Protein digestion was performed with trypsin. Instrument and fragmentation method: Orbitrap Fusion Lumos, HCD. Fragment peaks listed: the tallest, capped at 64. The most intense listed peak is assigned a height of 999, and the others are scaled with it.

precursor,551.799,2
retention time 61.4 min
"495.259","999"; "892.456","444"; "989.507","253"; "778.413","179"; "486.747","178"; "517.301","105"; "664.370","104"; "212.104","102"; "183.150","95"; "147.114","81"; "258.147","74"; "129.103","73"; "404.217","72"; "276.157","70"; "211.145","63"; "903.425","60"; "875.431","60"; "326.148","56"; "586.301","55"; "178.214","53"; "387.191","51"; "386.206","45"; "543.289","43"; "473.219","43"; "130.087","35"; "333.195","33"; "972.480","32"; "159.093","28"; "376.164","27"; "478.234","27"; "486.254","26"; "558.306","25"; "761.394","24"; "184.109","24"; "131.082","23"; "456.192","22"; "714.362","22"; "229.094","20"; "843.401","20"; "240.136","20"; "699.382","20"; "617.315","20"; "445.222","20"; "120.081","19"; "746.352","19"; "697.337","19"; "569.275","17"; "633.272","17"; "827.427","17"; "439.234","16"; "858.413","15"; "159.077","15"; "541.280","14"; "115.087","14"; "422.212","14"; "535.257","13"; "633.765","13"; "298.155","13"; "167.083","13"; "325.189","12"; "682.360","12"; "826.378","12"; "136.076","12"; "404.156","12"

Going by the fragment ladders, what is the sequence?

Taking the precursor at m/z 551.799 with its charge of 2+, we get a neutral mass of 1101.583 Da.

Reading from the C-terminal end, the y series starts at water plus a proton (19.018):
y1 147.114: +128.096 = K
y2 276.157: +129.043 = E
y3 404.217: +128.060 = Q
y4 517.301: +113.084 = L/I
y5 664.370: +147.069 = F
y6 778.413: +114.043 = N
y7 892.456: +114.043 = N
y8 989.507: +97.051 = P
Last y ion to whole peptide (MH+): 113.08 = L/I

From a start of one proton (1.007), the b ions read from the N-terminal end:
b2 211.145: +210.138 = perhaps L/I + P (order unknown)
b3 325.189: +114.044 = N
b4 439.234: +114.045 = N
b5 586.301: +147.067 = F
b6 699.382: +113.081 = L/I
Last b ion to MH+ minus water: 385.20 = residues left unassigned

The peptide assignment is LPNNFLQEK, for which the calculated mass is 1101.582 Da. The ladders do not distinguish L from I.

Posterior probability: 99%
Identified fragments: 120.081 is imm. F, 129.103 is y1-H2O+, 130.087 is y1-NH3+, 147.114 is y1+, 183.150 is a2+, 184.109 is internal PN-CO, 211.145 is b2+, 212.104 is internal PN, 229.094 is internal NN, 258.147 is y2-H2O+, 276.157 is y2+, 325.189 is b3+, 326.148 is internal PNN, 376.164 is internal NNF, 386.206 is y3-H2O+, 387.191 is y3-NH3+, 404.217 is y3+, 439.234 is b4+, 473.219 is internal PNNF, 486.254 is y8-H2O++, 486.747 is y8-NH3++, 495.259 is y8++, 517.301 is y4+, 543.289 is precursor-NH3++, 558.306 is a5+, 569.275 is b5-NH3+, 586.301 is b5+, 664.370 is y5+, 682.360 is b6-NH3+, 699.382 is b6+, 714.362 is internal PNNFLQ, 761.394 is y6-NH3+, 778.413 is y6+, 875.431 is y7-NH3+, 892.456 is y7+, 972.480 is y8-NH3+, 989.507 is y8+